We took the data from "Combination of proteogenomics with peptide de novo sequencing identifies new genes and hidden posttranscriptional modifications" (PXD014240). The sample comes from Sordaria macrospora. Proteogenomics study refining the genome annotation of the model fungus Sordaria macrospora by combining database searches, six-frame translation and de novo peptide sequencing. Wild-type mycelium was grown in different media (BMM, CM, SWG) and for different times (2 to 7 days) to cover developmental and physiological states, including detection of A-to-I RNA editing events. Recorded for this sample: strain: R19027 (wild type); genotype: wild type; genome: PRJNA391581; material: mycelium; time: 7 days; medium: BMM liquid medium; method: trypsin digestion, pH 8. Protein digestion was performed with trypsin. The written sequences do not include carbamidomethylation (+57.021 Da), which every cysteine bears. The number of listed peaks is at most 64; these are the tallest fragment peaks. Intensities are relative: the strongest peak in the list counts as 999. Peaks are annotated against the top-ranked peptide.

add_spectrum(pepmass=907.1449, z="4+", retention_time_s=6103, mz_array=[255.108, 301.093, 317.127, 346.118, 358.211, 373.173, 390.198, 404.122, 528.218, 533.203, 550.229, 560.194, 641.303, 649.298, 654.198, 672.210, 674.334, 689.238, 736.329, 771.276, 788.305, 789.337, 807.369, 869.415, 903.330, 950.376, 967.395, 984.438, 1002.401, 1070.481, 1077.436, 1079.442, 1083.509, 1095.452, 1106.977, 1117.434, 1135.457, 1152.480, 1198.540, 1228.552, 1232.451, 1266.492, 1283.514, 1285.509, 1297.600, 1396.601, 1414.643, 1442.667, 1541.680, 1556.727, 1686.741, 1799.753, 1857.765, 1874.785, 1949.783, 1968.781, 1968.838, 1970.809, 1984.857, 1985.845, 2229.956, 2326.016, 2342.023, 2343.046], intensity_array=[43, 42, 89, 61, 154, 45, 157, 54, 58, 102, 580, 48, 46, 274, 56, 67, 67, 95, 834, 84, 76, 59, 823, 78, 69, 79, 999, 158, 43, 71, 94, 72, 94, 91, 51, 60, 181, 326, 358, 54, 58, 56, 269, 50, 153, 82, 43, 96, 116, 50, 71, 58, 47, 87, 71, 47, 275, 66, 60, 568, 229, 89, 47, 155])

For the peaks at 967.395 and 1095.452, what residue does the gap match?
The residue mass of glutamine (Q) is 128.059, which matches the gap of 128.057.

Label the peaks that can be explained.
y_3 +NEK (390.198), y_4 +C (550.229), y_5 +V (649.298), y_6 +S (736.329), y_7 +A (807.369), y_8 +C (967.395), y_9 +Q (1095.452), y_10 +G (1152.480), y_11 +M (1283.514), y_12 +L (1396.601), b_6 (560.194), b_7 +E (689.238), b_8 +V (788.305), b_9 +D (903.330), b_10 +V (1002.401), b_11 +D (1117.434), b_12 +D (1232.451), b_17 (1857.765), b_18 +Q (1985.845), b_20 +PF (2229.956), b_21 +L (2343.046), y_3-NH3 (373.173), y_4-NH3 (533.203), y_8-NH3 (950.376), y_9-H2O (1077.436), y_10-NH3 (1135.457), y_11-NH3 (1266.492), b_7-NH3 (672.210), b_8-NH3 (771.276), b_20-NH3^2 (1106.977), b_21-NH3 (2326.016), int. MGQ (317.127), int. GQC (346.118), int. PFL (358.211), int. CNE (404.122), int. DHFQ (528.218), int. PFLMGQ (674.334)

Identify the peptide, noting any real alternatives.
ADNGSDEVDVDDLLDHFQPFLMGQCASVCNEK
Match confidence: 99%

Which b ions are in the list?
b6, b7, b8, b9, b10, b11, b12, b17, b18, b20 and b21.